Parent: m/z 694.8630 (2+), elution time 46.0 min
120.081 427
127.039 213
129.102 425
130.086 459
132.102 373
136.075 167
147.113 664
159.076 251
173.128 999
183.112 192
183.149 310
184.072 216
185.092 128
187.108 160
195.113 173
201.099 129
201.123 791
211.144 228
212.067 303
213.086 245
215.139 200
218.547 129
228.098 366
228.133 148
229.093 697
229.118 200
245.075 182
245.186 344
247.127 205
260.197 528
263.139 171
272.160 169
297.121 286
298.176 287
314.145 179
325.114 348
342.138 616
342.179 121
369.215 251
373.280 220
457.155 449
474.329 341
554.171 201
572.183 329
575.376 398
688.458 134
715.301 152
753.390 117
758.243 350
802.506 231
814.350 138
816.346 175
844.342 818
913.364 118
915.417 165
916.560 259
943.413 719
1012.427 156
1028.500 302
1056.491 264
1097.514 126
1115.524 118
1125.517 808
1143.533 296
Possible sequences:
  (ac)-ANNMNNLTTLIK (high)
Formula: C58H101N17O20S
Theoretical neutral mass: 1387.7130 Da
Precursor mass error: -1.1 ppm
Cleavages seen: 9 of 11
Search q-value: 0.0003
Observed mass: 1387.711 Da
Peak annotations: 129.10 is y1-H2O, 130.09 is y1-NH3, 147.11 is y1, 228.10 is b2, 260.20 is y2, 314.15 is a3, 325.11 is b3-NH3, 342.14 is b3, 342.18 is internal-NNL, 373.28 is y3, 474.33 is y4, 575.38 is y5, 688.46 is y6, 802.51 is y7, 814.35 is b7

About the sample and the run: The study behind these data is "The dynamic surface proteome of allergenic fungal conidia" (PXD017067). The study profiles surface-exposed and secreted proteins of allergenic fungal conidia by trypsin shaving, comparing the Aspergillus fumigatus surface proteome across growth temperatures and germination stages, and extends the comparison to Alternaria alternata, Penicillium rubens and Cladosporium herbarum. The sample: organism: Alternaria alternata; material: resting conidia. Protease for the digest: trypsin. Analysis was carried out on Q Exactive.